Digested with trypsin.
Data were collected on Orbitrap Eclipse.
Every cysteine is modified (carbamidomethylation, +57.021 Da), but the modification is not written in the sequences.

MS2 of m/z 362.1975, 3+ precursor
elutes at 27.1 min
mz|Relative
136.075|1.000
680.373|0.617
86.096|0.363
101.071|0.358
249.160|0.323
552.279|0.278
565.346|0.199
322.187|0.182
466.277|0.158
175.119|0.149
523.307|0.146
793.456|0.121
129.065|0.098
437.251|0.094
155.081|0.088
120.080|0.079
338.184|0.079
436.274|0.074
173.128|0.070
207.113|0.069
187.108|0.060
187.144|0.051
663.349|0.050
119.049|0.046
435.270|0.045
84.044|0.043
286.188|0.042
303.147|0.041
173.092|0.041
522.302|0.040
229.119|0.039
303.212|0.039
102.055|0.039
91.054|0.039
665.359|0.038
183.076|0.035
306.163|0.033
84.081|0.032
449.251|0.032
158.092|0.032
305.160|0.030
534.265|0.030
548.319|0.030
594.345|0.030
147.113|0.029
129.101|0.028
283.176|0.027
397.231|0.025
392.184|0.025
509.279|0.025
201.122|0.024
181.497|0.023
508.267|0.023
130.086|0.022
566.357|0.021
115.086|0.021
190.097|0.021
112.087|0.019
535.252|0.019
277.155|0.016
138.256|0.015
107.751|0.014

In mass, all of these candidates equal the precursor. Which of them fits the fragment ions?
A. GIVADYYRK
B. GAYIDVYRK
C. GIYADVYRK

B, which is GAYIDVYRK. b and y ions matched to peaks: 3 for A, 9 for B and 6 for C.

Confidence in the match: firm
Peak annotations: 84.081 = immonium K-17 | 86.096 = immonium L/I | 101.071 = a2 | 112.087 = immonium R-17 | 129.065 = b2 | 129.101 = y1-18 | 130.086 = y1-17 | 136.075 = immonium Y | 147.113 = y1 | 201.122 = int ID-28 | 229.119 = int ID | 249.160 = int YI-28 | 277.155 = int YI | 283.176 = y4^2 | 286.188 = y2-17 | 303.212 = y2 | 392.184 = int YID | 397.231 = y6^2 | 449.251 = y3-17 | 466.277 = y3 | 534.265 = int DVYR | 548.319 = y4-17 | 565.346 = y4 | 663.349 = y5-17 | 680.373 = y5 | 793.456 = y6